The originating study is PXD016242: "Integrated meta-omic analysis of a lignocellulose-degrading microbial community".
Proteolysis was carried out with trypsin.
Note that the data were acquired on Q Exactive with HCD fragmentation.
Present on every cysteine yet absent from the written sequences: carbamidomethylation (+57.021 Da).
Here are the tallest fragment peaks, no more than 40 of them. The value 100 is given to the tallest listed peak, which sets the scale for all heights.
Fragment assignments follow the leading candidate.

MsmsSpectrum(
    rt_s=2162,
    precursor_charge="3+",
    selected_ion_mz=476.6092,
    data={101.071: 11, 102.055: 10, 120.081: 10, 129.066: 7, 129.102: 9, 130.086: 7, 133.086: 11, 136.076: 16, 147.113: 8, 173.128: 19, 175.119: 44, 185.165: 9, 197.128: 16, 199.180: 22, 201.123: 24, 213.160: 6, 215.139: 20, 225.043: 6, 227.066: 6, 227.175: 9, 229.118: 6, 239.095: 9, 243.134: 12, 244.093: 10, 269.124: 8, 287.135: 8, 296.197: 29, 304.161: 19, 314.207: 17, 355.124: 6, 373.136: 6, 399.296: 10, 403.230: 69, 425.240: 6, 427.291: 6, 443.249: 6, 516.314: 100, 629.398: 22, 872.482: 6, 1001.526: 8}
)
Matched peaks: immonium Q (101.071), immonium E (102.055), a2 (173.128), y1 (175.119), internal IV-28 (185.165), internal LI-28 (199.180), b2 (201.123), internal IV (213.160), internal IE-28 (215.139), internal LI (227.175), internal VE (229.118), internal IE (243.134), internal DQ (244.093), y2-17 (287.135), b3-18 (296.197), y2 (304.161), b3 (314.207), internal EDQ-18 (355.124), internal EDQ (373.136), a4 (399.296), y3 (403.230), b4 (427.291), internal SLIE (443.249), y4 (516.314), y5 (629.398), y7 (872.482), y8 (1001.526)
First choice: ISLIEDQIIVER (prob. 0.99)
Error: +1.8 ppm
Protein's organism: Coprothermobacter proteolyticus
Order not fixed by the main ion series: I1-S2, D6-Q7